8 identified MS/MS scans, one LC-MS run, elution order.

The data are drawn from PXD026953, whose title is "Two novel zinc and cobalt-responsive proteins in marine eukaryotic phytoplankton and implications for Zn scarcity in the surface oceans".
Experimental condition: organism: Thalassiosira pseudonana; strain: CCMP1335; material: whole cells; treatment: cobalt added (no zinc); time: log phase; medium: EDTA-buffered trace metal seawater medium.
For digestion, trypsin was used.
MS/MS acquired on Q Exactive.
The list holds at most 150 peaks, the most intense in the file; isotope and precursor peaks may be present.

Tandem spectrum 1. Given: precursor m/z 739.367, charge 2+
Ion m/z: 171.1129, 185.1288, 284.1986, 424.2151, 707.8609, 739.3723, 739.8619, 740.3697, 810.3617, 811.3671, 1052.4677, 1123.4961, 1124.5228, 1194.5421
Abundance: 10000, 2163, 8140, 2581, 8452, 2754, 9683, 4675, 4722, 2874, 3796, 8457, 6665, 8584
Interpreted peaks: b2 (171.1129); y11 (1194.5421); y10 (1123.4961); b3 (284.1986); y7 (810.3617); y9 (1052.4677); y7 isotope (811.3671); precursor^2+ (739.3723); y4 (424.2151); internal LA (185.1288)
Sequence: AVLAANQEQEGGYK 0.90
Modified residues: none
Explained intensity: 65%
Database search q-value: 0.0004
Residues whose order the peaks leave open: A1-V2, N6-Q7, E8-E10, G11-K14

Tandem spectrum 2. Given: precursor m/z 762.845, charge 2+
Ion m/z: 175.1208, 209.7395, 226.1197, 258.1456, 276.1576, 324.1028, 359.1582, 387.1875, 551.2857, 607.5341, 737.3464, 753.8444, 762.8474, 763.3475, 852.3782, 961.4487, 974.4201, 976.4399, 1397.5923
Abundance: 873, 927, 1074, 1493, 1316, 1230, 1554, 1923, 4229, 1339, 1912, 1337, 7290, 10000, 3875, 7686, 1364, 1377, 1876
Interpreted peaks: precursor^2+ isotope (763.3475); precursor^2+ (762.8474); y4 (551.2857); y7 (852.3782); y3-NH3 (387.1875); y6 (737.3464); b3 (359.1582); y2-H2O (258.1456); b9 (974.4201); precursor-H2O^2+ (753.8444); y2 (276.1576); b2-H2O (226.1197)
Sequence: KDDNTVDADFQEK 0.90
Modified residues: none
Explained intensity: 71%
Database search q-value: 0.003
Residues whose order the peaks leave open: K1-D3, N4-V6, A8-D9, F10-Q11, E12-K13

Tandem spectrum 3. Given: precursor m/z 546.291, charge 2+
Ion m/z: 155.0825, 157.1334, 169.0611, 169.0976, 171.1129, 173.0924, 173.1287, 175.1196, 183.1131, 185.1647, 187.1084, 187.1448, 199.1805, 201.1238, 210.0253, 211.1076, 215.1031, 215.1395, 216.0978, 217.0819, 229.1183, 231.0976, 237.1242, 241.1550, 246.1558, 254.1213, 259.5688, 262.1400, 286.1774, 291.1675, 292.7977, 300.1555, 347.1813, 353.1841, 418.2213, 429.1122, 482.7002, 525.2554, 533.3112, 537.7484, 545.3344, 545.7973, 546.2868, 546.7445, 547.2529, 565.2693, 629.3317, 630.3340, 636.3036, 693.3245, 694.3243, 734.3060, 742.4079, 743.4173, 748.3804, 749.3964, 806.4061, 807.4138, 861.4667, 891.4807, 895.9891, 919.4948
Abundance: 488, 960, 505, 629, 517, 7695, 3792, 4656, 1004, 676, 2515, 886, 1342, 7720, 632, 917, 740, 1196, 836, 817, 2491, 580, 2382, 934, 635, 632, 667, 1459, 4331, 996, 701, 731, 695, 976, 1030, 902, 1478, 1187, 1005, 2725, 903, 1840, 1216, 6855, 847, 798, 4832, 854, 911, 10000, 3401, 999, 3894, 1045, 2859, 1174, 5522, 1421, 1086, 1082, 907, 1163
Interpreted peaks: y7 (693.3245); b2 (173.0924); y8 (806.4061); b3 (286.1774); y8-CH4SO (742.4079); y7 isotope (694.3243); y2 (262.1400); y8 isotope (807.4138); y9 (919.4948); y8-CH4SO isotope (743.4173); y6 (636.3036); y5 (565.2693); b2-H2O (155.0825)
Sequence: TAILGAM[+15.9949]GVDK 0.99
Modified residues: oxidation on M7
Explained intensity: 36%
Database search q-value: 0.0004
Residues whose order the peaks leave open: T1-A2, M7-V9, D10-K11

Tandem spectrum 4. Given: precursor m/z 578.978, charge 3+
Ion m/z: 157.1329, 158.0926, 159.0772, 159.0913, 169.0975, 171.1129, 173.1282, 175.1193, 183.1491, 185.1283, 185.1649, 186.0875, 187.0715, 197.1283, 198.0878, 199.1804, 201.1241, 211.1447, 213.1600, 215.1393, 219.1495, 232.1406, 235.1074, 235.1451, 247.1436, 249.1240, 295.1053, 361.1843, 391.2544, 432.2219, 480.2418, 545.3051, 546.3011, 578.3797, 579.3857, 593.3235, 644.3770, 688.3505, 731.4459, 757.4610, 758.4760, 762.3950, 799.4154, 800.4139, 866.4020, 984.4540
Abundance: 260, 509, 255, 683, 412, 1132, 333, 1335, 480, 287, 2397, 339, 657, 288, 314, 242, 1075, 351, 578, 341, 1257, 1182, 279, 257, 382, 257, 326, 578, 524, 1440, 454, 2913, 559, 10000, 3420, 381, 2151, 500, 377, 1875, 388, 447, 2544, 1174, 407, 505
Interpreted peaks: y5 (545.3051); internal IV-CO (185.1649); y6 (644.3770); y7 (757.4610); y4 (432.2219); y1 (175.1193); a2 (219.1495); y2 (232.1406); internal GI (171.1129); internal EG (187.0715); internal IV (213.1600); y3 (361.1843); y1-NH3 (158.0926); b2 (247.1436); internal LA (185.1283); internal LA-CO (157.1329); internal EG-CO (159.0772)
Sequence: FVFENGNGIIVLAEGR 0.99
Modified residues: none
Explained intensity: 41%
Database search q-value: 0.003
Residues whose order the peaks leave open: F1-V2, F3-I9

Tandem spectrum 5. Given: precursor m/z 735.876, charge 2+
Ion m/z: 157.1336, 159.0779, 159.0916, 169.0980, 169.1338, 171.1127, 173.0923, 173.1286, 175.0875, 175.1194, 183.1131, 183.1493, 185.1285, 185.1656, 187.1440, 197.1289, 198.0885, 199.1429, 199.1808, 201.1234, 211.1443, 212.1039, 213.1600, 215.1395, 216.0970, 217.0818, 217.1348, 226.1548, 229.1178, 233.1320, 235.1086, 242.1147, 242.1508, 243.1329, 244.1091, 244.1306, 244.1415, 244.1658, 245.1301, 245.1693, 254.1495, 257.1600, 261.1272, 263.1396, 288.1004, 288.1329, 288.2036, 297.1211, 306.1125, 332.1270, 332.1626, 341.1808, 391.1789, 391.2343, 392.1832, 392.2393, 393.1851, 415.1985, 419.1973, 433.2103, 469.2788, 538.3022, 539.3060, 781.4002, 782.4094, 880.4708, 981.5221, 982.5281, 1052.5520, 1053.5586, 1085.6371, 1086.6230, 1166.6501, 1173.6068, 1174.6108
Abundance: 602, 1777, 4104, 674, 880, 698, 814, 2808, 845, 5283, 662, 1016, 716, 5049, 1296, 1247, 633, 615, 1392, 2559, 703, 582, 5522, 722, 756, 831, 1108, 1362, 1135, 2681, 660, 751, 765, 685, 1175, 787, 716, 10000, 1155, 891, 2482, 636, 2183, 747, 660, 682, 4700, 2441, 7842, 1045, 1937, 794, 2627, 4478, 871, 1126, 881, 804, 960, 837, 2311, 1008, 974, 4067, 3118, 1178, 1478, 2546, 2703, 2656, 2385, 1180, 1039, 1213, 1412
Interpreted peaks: y2 (244.1658); b3 (306.1125); y3 (391.2343); imm(W) (159.0916); y6 (781.4002); y6 isotope (782.4094); y9 (1052.5520); y9 isotope (1053.5586); internal GWF (391.1789); internal AM[+15.9949]L (332.1626); b2 (159.0779); y8 (981.5221); y2-H2O (226.1548); y7 (880.4708); y3 isotope (392.2393); y4 (538.3022); b4 (419.1973); y2 isotope (245.1693); internal GWF isotope (392.1832); internal M[+15.9949]LAT (433.2103); b3-CH4SO (242.1147); b3-H2O (288.1004)
Sequence: SAM[+15.9949]LATVGWFFPK 0.99
Modified residues: oxidation on M3
Explained intensity: 42%
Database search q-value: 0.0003
Residues whose order the peaks leave open: S1-A2, G8-W9, P12-K13

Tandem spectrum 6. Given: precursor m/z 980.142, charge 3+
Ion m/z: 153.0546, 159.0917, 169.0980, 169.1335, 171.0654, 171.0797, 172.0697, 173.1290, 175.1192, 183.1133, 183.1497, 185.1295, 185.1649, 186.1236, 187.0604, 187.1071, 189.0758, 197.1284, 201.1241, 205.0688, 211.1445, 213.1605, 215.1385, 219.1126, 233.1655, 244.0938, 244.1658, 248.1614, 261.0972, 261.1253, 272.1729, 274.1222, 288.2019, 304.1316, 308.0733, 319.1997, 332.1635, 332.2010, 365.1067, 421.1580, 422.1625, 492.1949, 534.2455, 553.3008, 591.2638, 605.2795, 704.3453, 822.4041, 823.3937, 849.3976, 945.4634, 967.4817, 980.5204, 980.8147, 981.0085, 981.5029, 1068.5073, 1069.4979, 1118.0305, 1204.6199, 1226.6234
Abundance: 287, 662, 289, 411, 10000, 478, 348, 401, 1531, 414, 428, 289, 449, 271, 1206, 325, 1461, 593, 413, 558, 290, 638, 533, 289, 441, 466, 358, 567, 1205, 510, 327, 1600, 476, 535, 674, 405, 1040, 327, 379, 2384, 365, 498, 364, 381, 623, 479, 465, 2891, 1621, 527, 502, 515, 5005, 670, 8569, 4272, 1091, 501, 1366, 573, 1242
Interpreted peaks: y8 (822.4041); b3 (421.1580); b2 (274.1222); y20^2+ (1118.0305); y12 (1226.6234); y19^2+ (1068.5073); internal M[+15.9949]LA (332.1635); imm(W) (159.0917); y2 (248.1614); internal VGM[+15.9949] (304.1316); internal C[+57.0215]M[+15.9949]LA (492.1949); b5 (605.2795); internal GDA (244.0938); b6 (704.3453); y3 (319.1997); y5 (553.3008); b3 isotope (422.1625); b4 (534.2455)
Sequence: IC[+57.0215]M[+15.9949]LAVVGM[+15.9949]VWQEYGPHLPGDAYATK 0.90
Modified residues: carbamidomethylation on C2, oxidation on M3 and oxidation on M9
Explained intensity: 25%
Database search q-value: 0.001
Residues whose order the peaks leave open: I1-C2, G8-Y14, G15-L18, P19-D21, A22-Y23, T25-K26

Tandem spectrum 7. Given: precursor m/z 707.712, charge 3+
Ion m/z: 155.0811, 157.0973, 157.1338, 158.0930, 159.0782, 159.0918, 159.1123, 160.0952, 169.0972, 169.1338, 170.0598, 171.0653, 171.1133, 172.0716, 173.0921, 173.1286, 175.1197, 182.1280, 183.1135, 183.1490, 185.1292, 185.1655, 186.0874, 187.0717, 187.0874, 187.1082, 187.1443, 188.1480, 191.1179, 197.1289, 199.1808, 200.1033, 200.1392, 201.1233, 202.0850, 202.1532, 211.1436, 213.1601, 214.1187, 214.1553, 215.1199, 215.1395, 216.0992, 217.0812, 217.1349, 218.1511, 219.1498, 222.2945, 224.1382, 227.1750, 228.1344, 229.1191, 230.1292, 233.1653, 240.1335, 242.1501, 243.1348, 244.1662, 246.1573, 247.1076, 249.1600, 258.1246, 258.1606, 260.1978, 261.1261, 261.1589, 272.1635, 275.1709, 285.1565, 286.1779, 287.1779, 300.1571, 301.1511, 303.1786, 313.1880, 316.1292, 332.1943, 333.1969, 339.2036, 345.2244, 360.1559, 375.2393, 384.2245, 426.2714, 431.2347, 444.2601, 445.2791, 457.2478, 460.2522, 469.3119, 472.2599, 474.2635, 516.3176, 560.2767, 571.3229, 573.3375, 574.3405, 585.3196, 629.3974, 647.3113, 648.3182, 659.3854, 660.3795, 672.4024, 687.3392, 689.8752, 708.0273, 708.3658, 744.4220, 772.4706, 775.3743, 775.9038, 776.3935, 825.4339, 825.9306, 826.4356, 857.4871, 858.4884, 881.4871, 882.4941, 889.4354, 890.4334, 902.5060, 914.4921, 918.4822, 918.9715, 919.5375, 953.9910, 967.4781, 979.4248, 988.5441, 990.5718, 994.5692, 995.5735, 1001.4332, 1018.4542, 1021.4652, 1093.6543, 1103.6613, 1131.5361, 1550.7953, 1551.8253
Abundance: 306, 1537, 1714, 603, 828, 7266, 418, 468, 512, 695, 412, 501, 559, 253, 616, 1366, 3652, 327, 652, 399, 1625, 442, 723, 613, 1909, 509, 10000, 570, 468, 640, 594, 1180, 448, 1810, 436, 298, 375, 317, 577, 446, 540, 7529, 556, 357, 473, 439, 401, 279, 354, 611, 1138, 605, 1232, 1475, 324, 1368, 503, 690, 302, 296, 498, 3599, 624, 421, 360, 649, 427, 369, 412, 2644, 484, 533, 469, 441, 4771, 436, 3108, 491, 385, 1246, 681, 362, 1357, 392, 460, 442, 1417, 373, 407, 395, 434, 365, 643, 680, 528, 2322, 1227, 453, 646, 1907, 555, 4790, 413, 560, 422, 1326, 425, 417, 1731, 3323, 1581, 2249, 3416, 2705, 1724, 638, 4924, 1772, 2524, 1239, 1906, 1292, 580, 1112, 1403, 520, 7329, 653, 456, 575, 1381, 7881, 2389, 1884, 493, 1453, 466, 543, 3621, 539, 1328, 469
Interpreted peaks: a2 (187.1443); b2 (215.1395); imm(W) (159.0918); y4 (332.1943); y17^2+ (825.4339); b3 (286.1779); y9 (881.4871); y10 (994.5692); y16^2+ (775.9038); y10 isotope (995.5735); y2-NH3 (201.1233); y8 (744.4220); y17^2+ isotope (825.9306); y5 (445.2791); y18^2+ (918.4822); internal ALG (242.1501); y16 (1550.7953); y14^2+ (689.8752); y9 isotope (882.4941); internal LGG (228.1344); internal GGA (186.0874); y19^2+ (953.9910); y7 (629.3974); y6 (516.3176); b2-H2O (197.1289); y17^2+ 2nd isotope (826.4356); a2 isotope (188.1480); y11 (1093.6543); internal DLA (300.1571); b5 (571.3229); y4 isotope (333.1969); imm(W) isotope (160.0952); y2-H2O (200.1392); a4 (444.2601); y2 (218.1511); b4 (472.2599); y3 (275.1709)
Sequence: TLAWVGDGNNVLHDLALGGAK 0.99
Modified residues: none
Explained intensity: 37%
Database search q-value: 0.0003
Residues whose order the peaks leave open: T1-L2, G6-D7, G8-N10, A20-K21

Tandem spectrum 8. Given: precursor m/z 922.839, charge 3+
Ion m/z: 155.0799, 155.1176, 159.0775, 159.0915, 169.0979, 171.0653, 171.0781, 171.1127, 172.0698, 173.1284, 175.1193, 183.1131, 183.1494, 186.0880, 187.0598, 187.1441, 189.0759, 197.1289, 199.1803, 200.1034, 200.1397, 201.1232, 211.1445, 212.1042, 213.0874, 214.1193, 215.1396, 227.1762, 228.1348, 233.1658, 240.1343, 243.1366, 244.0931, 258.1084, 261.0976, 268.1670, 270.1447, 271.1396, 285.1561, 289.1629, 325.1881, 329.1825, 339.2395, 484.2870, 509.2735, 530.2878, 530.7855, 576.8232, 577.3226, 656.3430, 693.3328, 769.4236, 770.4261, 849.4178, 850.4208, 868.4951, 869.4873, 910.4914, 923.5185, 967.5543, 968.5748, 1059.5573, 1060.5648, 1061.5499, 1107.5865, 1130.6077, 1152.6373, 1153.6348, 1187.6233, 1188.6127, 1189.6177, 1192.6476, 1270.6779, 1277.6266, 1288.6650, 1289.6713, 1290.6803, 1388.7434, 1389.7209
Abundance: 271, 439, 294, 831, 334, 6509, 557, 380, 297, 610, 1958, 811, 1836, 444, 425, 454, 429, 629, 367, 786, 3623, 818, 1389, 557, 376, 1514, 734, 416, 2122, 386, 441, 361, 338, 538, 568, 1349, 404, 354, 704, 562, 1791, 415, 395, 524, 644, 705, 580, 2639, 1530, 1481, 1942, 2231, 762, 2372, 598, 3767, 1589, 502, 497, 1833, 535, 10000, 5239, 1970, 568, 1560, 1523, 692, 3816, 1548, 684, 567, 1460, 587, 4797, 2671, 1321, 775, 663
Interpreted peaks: y9 (1059.5573); y9 isotope (1060.5648); y12 (1288.6650); y11 (1187.6233); a2 (200.1397); y12 isotope (1289.6713); y7 (849.4178); b2 (228.1348); y1 (175.1193); y5 (693.3328); internal LP-CO (183.1494); b3 (325.1881); y10 (1130.6077); internal VN (214.1193); internal LP (211.1445); internal PLG (268.1670); y12 2nd isotope (1290.6803); internal VT (201.1232); internal VT-H2O (183.1131); y9^2+ (530.2878); internal VNA (285.1561); internal PPGSGI (509.2735); internal VT-CO (173.1284); y7 isotope (850.4208); y9^2+ isotope (530.7855); y2 (289.1629); internal QE (258.1084); internal NA (186.0880); internal AVTG (329.1825); internal GI (171.1127); internal EN (244.0931); internal AP (169.0979); internal TG (159.0775); internal PG (155.0799)
Sequence: NLPPGSGIFIVVNAVTGAPLGVFQENR 0.90
Modified residues: none
Explained intensity: 56%
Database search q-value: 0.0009
Residues whose order the peaks leave open: N1-L2, P4-V15, P19-L20, G21-V22, F23-E25